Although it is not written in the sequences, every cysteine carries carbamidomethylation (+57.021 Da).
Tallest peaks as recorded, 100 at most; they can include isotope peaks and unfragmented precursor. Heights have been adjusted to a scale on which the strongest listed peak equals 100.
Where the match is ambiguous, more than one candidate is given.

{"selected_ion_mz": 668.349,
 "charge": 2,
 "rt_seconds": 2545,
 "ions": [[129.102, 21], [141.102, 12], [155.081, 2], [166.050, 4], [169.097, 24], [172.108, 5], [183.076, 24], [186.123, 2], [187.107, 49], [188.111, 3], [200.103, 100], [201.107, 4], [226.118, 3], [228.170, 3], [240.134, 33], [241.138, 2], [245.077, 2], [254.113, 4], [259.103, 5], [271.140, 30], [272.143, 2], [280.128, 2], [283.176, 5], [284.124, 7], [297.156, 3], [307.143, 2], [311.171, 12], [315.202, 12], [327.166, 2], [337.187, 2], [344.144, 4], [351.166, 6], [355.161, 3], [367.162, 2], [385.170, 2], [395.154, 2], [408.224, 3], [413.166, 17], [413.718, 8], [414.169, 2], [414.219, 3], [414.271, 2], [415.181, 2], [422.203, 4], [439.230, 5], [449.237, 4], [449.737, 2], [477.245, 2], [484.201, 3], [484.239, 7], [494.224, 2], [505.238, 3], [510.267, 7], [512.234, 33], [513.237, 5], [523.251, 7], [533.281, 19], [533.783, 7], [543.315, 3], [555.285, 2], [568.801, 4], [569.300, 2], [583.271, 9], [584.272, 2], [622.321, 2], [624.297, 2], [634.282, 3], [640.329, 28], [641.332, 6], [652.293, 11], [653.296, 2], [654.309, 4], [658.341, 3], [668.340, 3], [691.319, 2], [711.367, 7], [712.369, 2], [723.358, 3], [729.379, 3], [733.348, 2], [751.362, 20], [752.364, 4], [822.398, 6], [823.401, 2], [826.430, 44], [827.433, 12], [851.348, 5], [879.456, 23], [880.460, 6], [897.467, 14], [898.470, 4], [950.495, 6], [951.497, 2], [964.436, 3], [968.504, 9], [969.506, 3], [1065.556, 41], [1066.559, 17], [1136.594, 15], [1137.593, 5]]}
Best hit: AQAPAAPADEVKPA
Reliability: 99%
Other possibilities: none close
Calculated mass: 1334.6830 Da; Matched intensity: 81%; Bonds covered: 11 of 13; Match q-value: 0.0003; Source protein: Brain acid soluble protein 1 (BASP1, P80724); Position in protein: 199-212
Interpreted peaks: 169.097 (y(2)-H2O+), 172.108 (a(2)+), 183.076 (b(2)-NH3+), 187.107 (y(2)+), 188.111 (y(2)+ M+1), 200.103 (b(2)+), 201.107 (b(2)+ M+1), 228.170 (int(VK)), 240.134 (int(APA)), 241.138 (int(APA) M+1), 245.077 (int(DE)), 254.113 (b(3)-NH3+), 271.140 (b(3)+), 272.143 (b(3)+ M+1), 284.124 (int(PAD)), 297.156 (int(QAP)), 311.171 (int(APAA)), 315.202 (y(3)+), 337.187 (int(PAAP)), 344.144 (int(DEV)), 351.166 (b(4)-NH3+), 355.161 (int(APAD)), 408.224 (int(PAAPA)), 413.166 (int(PADE)), 413.718 (y(8)++), 414.169 (int(PADE) M+1), 414.219 (y(8)++ M+1), 414.271 (y(4)+), 415.181 (int(ADEV)), 422.203 (b(5)-NH3+), 439.230 (b(5)+), 449.237 (y(9)++), 449.737 (y(9)++ M+1), 510.267 (b(6)+), 512.234 (int(PADEV)), 513.237 (int(PADEV) M+1), 523.251 (int(PAAPAD)), 533.281 (y(11)++), 533.783 (y(11)++ M+1), 543.315 (y(5)+), 568.801 (y(12)++), 569.300 (y(12)++ M+1), 640.329 (y(6)-H2O+), 641.332 (y(6)-H2O+ M+1), 658.341 (y(6)+), 711.367 (y(7)-H2O+), 712.369 (y(7)-H2O+ M+1), 729.379 (y(7)+), 826.430 (y(8)+), 827.433 (y(8)+ M+1), 879.456 (y(9)-H2O+), 880.460 (y(9)-H2O+ M+1), 897.467 (y(9)+), 898.470 (y(9)+ M+1), 950.495 (y(10)-H2O+), 951.497 (y(10)-H2O+ M+1), 968.504 (y(10)+), 969.506 (y(10)+ M+1), 1065.556 (y(11)+), 1066.559 (y(11)+ M+1), 1136.594 (y(12)+), 1137.593 (y(12)+ M+1)

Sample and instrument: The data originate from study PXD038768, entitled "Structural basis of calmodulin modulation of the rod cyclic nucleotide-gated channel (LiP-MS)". Sample organism: Bos taurus. Conditions of this sample: material: rod outer segment membranes. Proteins were proteolysed with trypsin. Fragmentation by HCD; spectra measured on Orbitrap Exploris 480.